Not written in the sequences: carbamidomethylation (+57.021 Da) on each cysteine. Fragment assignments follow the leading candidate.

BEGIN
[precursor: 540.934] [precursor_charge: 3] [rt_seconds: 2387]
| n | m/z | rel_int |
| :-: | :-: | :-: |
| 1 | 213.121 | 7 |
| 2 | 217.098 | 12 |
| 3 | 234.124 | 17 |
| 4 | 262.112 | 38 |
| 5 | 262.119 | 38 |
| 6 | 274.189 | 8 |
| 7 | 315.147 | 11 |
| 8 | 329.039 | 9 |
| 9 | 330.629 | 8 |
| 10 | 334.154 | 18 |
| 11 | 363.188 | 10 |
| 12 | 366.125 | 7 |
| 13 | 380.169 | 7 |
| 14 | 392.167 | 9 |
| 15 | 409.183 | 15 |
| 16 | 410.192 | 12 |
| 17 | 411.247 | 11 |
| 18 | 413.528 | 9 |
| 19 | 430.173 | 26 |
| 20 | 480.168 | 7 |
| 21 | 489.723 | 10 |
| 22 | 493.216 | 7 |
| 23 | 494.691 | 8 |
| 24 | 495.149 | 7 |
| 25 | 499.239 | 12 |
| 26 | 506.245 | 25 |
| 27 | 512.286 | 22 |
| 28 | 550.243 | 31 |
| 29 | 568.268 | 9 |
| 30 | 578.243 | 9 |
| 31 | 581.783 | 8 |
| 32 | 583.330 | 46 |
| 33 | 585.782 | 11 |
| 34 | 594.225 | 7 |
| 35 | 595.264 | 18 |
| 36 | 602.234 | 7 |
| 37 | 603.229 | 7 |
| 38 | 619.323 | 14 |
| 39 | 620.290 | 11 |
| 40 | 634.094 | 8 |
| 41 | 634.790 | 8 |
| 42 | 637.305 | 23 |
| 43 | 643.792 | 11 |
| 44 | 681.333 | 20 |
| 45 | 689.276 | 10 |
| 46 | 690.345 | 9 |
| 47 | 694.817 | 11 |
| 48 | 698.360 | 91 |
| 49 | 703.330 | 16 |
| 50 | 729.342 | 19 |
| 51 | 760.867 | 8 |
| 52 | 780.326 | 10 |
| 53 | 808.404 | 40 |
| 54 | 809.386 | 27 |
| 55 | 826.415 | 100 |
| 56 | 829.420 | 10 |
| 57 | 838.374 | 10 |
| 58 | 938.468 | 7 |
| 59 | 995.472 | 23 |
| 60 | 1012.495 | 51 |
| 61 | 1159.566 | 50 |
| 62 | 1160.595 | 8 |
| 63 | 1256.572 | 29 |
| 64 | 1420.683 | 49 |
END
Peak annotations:
| m/z | ion |
|---|---|
| 826.415 | y7 |
| 698.360 | y6 |
| 1012.495 | y8 |
| 1159.566 | y9 |
| 1420.683 | y11 |
| 583.330 | y5 |
| 808.404 | y7-18 |
| 262.119 | int. FN |
| 1256.572 | y10-17 |
| 809.386 | y7-17 |
| 430.173 | int. WQD |
| 995.472 | y8-17 |
| 637.305 | y10^2 |
| 512.286 | y4 |
| 681.333 | y6-17 |
| 334.154 | int. FW |
| 595.264 | int. FNFW |
| 234.124 | int. FN-28 |
| 315.147 | int. WQ |
| 411.247 | y3 |
| 274.189 | y2 |
Interpretation: TVFNFWQDATHVR (confidence 0.99)
Calculated mass: 1619.7845 Da; Cleavages seen: 10 of 12; Precursor neutral mass: 1619.780 Da

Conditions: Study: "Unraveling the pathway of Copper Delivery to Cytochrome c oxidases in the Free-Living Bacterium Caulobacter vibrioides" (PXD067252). Sample species: Caulobacter vibrioides NA1000. Recorded for this sample: strain: NA1000; material: whole cells. The digestion used trypsin. Analysis was carried out on timsTOF Pro.